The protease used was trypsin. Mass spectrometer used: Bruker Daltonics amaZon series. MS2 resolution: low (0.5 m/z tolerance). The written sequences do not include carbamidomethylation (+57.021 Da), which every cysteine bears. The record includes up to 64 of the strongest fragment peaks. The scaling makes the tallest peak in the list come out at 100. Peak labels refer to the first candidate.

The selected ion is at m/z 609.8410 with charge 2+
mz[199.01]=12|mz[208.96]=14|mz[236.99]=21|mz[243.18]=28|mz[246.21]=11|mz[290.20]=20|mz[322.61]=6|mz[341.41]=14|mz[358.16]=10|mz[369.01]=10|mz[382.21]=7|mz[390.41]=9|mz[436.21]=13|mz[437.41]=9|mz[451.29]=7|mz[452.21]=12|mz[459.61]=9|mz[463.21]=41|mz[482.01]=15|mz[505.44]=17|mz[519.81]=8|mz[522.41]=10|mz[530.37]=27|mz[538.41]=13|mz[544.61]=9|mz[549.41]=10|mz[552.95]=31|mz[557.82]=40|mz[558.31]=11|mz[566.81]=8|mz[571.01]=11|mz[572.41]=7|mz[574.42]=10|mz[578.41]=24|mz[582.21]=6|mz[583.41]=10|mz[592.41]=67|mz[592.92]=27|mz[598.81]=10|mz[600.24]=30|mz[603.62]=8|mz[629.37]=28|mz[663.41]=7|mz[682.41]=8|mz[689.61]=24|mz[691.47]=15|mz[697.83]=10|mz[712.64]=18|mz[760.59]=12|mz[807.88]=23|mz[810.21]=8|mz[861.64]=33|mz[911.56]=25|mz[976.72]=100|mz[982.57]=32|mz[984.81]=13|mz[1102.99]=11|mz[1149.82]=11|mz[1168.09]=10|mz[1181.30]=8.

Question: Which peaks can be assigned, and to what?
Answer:
m/z 246.21: y2
m/z 505.44: y5
m/z 689.61: y7
m/z 760.59: y8
m/z 861.64: y9
m/z 976.72: y10
m/z 552.95: y11^2
m/z 243.18: b2
m/z 358.16: b3
m/z 530.37: b5
m/z 583.41: b6-H2O

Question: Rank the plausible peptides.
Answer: NKDTAALTGTVK, confident

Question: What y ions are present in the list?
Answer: y2, y5, y7, y8, y9, y10 and y11.

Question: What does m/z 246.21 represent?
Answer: For m/z 246.21, the assignment is y2: the last 2 residues (VK), charge 1+.

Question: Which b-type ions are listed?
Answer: b2, b3 and b5.

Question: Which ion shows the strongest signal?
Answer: The peak at m/z 976.72 belongs to y10, i.e. the last 10 residues (DTAALTGTVK), charge 1+.